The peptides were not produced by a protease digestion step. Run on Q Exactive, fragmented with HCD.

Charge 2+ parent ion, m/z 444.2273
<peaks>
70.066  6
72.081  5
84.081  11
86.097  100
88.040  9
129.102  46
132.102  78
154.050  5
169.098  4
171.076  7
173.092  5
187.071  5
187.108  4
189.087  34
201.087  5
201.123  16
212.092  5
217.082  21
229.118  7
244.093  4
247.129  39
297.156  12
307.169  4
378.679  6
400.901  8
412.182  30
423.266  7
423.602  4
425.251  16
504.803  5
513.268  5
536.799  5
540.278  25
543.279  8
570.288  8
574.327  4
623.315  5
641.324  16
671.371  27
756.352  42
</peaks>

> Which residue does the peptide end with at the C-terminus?
Leucine or isoleucine, symbol L/I.

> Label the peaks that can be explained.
{"y1 +L": 132.102, "y2 +D": 247.129, "y6": 543.279, "y7 +K": 671.371, "b2 +SE": 217.082, "b5 +KPA": 513.268, "b6 +G": 570.288, "b7 +A": 641.324, "b8 +D": 756.352, "b8^2+": 378.679, "y2-H2O": 229.118, "b7-H2O": 623.315, "a2": 189.087, "int PA": 169.098, "int AD": 187.071, "int GAD": 244.093, "int PAGA": 297.156, "int PAGAD": 412.182, "imm(P)": 70.066, "imm(K-NH3)": 84.081, "imm(L/I)": 86.097, "imm(D)": 88.040}

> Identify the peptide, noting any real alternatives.
SEKPAGADL
Estimated confidence: 99%
Other candidates: none found

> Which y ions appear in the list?
y1, y2, y6 and y7.

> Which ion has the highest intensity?
The signal at m/z 86.097 corresponds to imm(L/I), namely the immonium ion of leucine or isoleucine.

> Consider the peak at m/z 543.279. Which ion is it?
It is y6 at m/z 543.279: the last 6 residues (PAGADL), charge 1+.